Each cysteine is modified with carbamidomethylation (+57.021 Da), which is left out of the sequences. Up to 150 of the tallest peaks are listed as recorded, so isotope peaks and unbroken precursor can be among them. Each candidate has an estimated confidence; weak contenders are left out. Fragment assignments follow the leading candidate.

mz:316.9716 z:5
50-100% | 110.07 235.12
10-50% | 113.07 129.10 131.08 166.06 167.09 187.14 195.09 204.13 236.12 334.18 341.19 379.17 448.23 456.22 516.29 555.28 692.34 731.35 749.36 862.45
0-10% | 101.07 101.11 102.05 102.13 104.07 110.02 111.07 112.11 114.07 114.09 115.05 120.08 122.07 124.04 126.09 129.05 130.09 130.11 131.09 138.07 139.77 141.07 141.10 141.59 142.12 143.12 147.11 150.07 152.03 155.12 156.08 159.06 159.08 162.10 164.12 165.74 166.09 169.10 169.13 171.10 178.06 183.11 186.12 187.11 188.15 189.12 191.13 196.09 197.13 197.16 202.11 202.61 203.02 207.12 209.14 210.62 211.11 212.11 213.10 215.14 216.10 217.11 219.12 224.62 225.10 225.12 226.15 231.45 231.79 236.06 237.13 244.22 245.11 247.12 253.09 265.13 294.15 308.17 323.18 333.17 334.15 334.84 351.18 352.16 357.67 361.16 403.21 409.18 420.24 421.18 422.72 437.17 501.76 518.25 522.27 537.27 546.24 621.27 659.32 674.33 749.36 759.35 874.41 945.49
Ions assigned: 101.11 immonium K, 110.07 immonium H, 111.07 immonium H iso1, 129.10 y1-H2O, 130.09 y1-NH3, 130.11 y1-H2O iso1, 131.08 GT-CO internal, 131.09 y1-NH3 iso1, 141.07 GT-H2O internal, 147.11 y1, 159.08 GT internal, 167.09 GH-CO internal, 171.10 y3²⁺, 186.12 y2-H2O, 187.11 y2-NH3, 187.14 TI-CO internal, 188.15 TI-CO internal iso1, 195.09 GH internal, 196.09 GH internal iso1, 197.13 TI-H2O internal, 204.13 y2, 207.12 a2, 209.14 HV-CO internal, 215.14 TI internal, 225.10 DH-CO internal, 231.45 y6³⁺, 231.79 y6³⁺ iso1, 235.12 b2, 236.12 b2 iso1, 237.13 HV internal, 253.09 DH internal, 294.15 GHV internal, 308.17 IGH internal, 323.18 y3-H2O, 341.19 y3, 352.16 HVD internal, 409.18 GHVD internal, 422.72 y8-H2O²⁺, 456.22 y4, 501.76 y10-H2O²⁺, 537.27 y5-H2O, 555.28 y5, 674.33 y6-H2O, 692.34 y6, 731.35 y7-H2O, 749.36 y7, 862.45 y8, 945.49 y9-H2O
Ranking:
- PHLNVGTIGHVDHGK | 0.99
Monoisotopic mass: 1579.8219 Da; Precursor mass error: -0.2 ppm; Matched intensity: 66%; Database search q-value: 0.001; From protein: Elongation factor Tu (DASC09_044980, A0AAV5QQH5); Residues: 42-56; Precursor neutral mass: 1579.822 Da; Residues the ladder does not order: P1-H2, L3-T7

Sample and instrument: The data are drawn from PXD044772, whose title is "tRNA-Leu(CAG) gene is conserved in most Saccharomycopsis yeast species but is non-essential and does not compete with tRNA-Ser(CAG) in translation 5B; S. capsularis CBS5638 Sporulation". Sampled organism(s): Saccharomycopsis capsularis. The study asks whether the conserved tRNA-Leu(CAG) gene in Saccharomycopsis yeasts causes CUG codons to be read as leucine as well as serine, especially during meiosis and sporulation. This dataset holds label-free proteomics of sporulating Saccharomycopsis capsularis CBS5638 cultures, processed either as column-fractionated peptides or as whole cell lysates. The aim is to detect which amino acid is found at CUG codon sites. The sample: strain: CBS5638; material: cells; treatment: sporulation; time: 24 days; medium: YM agar. Digestion: trypsin. Mass spectrometer used: Q Exactive. Charge deconvolution was applied to those fragments whose charge was readable.